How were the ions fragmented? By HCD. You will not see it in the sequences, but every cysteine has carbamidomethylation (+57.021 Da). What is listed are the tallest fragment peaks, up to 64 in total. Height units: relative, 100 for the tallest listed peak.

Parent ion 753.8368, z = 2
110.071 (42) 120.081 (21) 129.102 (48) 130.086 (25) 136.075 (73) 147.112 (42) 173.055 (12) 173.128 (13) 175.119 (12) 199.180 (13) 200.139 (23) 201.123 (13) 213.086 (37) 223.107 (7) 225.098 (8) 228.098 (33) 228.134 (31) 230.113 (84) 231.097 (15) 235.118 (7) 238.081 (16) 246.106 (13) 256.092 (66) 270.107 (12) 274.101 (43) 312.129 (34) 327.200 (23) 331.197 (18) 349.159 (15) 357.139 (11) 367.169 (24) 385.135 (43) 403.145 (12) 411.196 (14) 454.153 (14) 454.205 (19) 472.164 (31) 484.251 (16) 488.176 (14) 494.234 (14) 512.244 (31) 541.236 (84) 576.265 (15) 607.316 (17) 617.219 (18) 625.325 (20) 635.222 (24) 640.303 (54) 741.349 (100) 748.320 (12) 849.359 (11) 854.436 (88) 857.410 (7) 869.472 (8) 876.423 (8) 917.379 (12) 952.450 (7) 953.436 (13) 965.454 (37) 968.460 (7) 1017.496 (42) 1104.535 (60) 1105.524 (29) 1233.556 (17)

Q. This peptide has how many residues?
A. 14 residues in total.

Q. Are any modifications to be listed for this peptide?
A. No, none.

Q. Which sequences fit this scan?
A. DGTESYLTVSSHPN, confident

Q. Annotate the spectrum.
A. 741.349: y7, 854.436: y8, 230.113: y2, 541.236: y5, 136.075: immonium Y, 256.092: b3-H2O, 1104.535: y10, 640.303: y6, 274.101: b3, 385.135: b4-H2O, 1017.496: y9, 110.071: immonium H, 213.086: y2-NH3, 312.129: SSH internal, 472.164: b5-H2O, 635.222: b6-H2O, 367.169: y3, 454.205: y4, 1233.556: y11, 349.159: y3-H2O, 231.097: TE internal, 411.196: VSSH internal, 173.128: TV-CO internal, 246.106: a3, 201.123: TV internal, 748.320: b7-H2O, 173.055: b2, 403.145: b4, 849.359: b8-H2O, 225.098: SH internal, 235.118: HP internal

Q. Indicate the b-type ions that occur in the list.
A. b2, b3 and b4.

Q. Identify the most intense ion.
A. The peak at m/z 741.349 belongs to y7, i.e. the last 7 residues (TVSSHPN), charge 1+.

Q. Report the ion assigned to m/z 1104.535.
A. At m/z 1104.535 the ion is y10, which denotes the last 10 residues (SYLTVSSHPN), charge 1+.